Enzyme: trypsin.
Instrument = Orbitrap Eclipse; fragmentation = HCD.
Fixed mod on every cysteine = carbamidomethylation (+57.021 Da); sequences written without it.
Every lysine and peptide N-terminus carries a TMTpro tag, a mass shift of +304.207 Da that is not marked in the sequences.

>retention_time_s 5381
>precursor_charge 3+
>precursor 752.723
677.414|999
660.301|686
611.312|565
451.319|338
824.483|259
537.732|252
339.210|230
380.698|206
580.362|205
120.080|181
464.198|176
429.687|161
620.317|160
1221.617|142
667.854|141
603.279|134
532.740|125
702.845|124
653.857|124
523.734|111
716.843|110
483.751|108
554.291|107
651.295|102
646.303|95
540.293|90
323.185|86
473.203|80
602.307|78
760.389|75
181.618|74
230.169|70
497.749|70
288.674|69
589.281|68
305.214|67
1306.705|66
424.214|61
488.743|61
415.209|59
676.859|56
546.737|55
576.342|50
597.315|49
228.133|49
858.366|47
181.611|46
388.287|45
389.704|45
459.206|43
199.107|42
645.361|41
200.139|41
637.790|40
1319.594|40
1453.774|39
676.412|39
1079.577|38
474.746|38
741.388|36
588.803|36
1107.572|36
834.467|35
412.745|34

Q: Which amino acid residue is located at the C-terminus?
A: Residue: lysine (K).

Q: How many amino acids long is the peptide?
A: Residues: 13.

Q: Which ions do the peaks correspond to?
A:
ion	m/z
y1	451.319
y2	580.362
y3	677.414
y3^2	339.210
y4	824.483
y4^2	412.745
b2	576.342
b2^2	288.674
b4	858.366
b4^2	429.687
b5^2	473.203
b6^2	546.737
b7^2	603.279
b8	1319.594
b8^2	660.301
b9^2	716.843
b3-H3PO4	645.361
b3-H3PO4^2	323.185
b4-H3PO4	760.389
b4-H3PO4^2	380.698
b5-H3PO4^2	424.214
b5-H2O^2	464.198
b6-H3PO4^2	497.749
b6-H2O^2	537.732
b7-H3PO4	1107.572
b7-H3PO4^2	554.291
b8-H3PO4	1221.617
b8-H3PO4^2	611.312
b8-H2O^2	651.295
b9-H3PO4^2	667.854
b10-H3PO4^2	741.388
int(LN-CO)	200.139
int(LN)	228.133
imm F	120.080
whole tag	305.214

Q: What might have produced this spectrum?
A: {"RDS(ph)DSFLNIFPEK": 0.99}

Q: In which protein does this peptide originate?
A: Microtubule-actin cross-linking factor 1, isoforms 6/7 (MACF1, O94854), residues 800 to 812.

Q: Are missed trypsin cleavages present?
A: Yes; the enzyme missed 1, after R1.

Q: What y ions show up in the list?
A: y1, y2, y3 and y4.